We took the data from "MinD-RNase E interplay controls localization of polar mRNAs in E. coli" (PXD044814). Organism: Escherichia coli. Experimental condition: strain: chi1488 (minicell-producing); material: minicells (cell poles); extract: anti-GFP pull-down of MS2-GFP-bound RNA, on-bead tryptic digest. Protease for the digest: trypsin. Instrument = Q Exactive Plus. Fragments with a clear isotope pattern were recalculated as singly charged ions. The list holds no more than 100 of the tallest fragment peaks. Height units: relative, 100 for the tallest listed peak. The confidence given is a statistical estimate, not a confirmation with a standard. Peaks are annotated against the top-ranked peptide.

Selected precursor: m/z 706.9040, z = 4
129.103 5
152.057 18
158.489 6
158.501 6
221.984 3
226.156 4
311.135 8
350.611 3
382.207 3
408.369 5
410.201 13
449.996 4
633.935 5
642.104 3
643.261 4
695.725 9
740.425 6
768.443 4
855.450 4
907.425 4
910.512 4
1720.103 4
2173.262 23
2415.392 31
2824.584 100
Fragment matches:
y(7)	740.43
y(17)++	910.51
y(20)	2173.26
y(22)	2415.39
b(3)	311.14
b(4)	410.20
b(19)+++	695.73
y(1)-H2O	129.10
y(2)-H2O	226.16
a(4)	382.21
precursor	2824.58
First choice: [-17.0265]-QQAVIEPKKPQATVKTEPKPVAQTPK
Certainty: about even, 60%
Alternative assignments: other (about even, 40%)
Precursor neutral mass: 2823.587 Da